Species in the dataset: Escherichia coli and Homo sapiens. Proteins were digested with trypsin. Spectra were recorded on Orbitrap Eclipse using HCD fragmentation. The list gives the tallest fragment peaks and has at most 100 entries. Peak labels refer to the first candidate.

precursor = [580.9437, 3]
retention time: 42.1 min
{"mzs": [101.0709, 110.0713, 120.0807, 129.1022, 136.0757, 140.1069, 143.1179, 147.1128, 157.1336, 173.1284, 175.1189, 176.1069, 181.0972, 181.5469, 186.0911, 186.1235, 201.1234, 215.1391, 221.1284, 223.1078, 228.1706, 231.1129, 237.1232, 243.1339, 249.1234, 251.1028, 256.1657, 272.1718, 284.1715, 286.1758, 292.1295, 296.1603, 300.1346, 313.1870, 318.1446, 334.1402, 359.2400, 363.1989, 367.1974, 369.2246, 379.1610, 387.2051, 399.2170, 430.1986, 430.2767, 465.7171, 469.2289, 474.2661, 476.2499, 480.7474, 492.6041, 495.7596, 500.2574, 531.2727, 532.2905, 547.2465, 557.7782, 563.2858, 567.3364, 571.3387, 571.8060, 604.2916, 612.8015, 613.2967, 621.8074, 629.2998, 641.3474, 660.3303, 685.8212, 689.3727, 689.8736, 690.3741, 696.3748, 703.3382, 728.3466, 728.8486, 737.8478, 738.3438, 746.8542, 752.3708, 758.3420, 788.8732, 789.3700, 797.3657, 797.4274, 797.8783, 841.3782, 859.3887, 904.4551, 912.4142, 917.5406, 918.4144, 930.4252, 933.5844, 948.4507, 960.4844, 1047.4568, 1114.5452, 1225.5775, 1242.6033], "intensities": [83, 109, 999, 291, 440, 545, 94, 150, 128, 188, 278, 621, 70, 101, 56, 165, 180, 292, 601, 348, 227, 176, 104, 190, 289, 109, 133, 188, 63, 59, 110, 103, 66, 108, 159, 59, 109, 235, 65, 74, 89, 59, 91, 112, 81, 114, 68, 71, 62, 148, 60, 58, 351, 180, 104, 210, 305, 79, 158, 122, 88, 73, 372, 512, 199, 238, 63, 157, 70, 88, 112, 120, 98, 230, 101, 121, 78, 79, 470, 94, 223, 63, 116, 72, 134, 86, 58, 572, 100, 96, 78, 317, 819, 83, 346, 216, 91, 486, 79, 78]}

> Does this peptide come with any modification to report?
Yes, the following: propionylation on K6.

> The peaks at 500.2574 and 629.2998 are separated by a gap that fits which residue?
Subtraction gives 129.0424, which matches the residue mass of glutamate (E) (129.0426).

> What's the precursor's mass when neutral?
1739.809 Da, obtained as 3 × (m/z − 1.00728).

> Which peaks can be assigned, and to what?
* 120.0807 = immonium F
* 930.4252 = y8
* 221.1284 = a2
* 859.3887 = y7
* 613.2967 = y10-NH3++
* 1114.5452 = y9
* 746.8542 = y12++
* 136.0757 = immonium Y
* 612.8015 = y10-H2O++
* 500.2574 = y4
* 223.1078 = internal SY-CO
* 557.7782 = y9++
* 249.1234 = b2
* 175.1189 = y1
* 629.2998 = y5
* 363.1989 = y3
* 703.3382 = y11++
* 228.1706 = internal K[Propionyl]A-CO
* 758.3420 = y6
* 621.8074 = y10++
* 231.1129 = b2-H2O
* 318.1446 = b3-H2O
* 256.1657 = internal K[Propionyl]A
* 465.7171 = y8++
* 430.1986 = y7++
* 292.1295 = internal YQ
* 110.0713 = immonium H
* 251.1028 = internal SY
* 313.1870 = internal QK[Propionyl]
* 912.4142 = y8-H2O
* 379.1610 = internal SYQ
* 101.0709 = immonium Q
* 563.2858 = internal SYQK[Propionyl]
* 738.3438 = y12-NH3++
* 1225.5775 = y10-NH3
* 1242.6033 = y10
* 737.8478 = y12-H2O++
* 469.2289 = y11+++
* 476.2499 = internal YQK[Propionyl]
* 841.3782 = y7-H2O

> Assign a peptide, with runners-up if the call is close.
FTSYQK[Propionyl]ATEEHSTR
Probability: 90%